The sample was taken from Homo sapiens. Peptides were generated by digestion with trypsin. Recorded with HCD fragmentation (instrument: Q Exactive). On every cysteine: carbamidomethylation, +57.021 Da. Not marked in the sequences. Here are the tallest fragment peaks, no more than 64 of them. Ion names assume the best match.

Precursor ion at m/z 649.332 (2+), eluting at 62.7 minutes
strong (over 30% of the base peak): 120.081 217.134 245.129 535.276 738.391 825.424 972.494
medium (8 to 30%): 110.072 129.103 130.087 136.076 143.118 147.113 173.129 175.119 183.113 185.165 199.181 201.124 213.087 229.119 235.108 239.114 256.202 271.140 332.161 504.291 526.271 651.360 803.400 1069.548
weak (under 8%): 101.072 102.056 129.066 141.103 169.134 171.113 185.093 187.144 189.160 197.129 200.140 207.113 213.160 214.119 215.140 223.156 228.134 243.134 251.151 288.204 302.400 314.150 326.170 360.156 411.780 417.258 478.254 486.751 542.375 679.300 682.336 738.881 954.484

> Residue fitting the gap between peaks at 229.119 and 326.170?
The residue mass of proline (P) is 97.053, which matches the gap of 97.051.

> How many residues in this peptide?
It contains 10 residues.

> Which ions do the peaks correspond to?
Imm-F at 120.081; y1+ at 175.119; DP-CO internal at 185.093; a2+ at 201.124; FS-CO internal at 207.113; DP internal at 213.087; PF-CO internal at 217.134; b2+ at 229.119; FS internal at 235.108; PF internal at 245.129; PFS-H2O internal at 314.150; b3+ at 326.170; PFS internal at 332.161; DPF internal at 360.156; y2+ at 417.258; y7++ at 486.751; y3+ at 504.291; y8-H2O++ at 526.271; y8++ at 535.276; y4+ at 651.360; y5+ at 738.391; y6+ at 825.424; y7-H2O+ at 954.484; y7+ at 972.494; y8+ at 1069.548

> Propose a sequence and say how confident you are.
LDPFSSFSK(+114.04)R
Probability: 0.99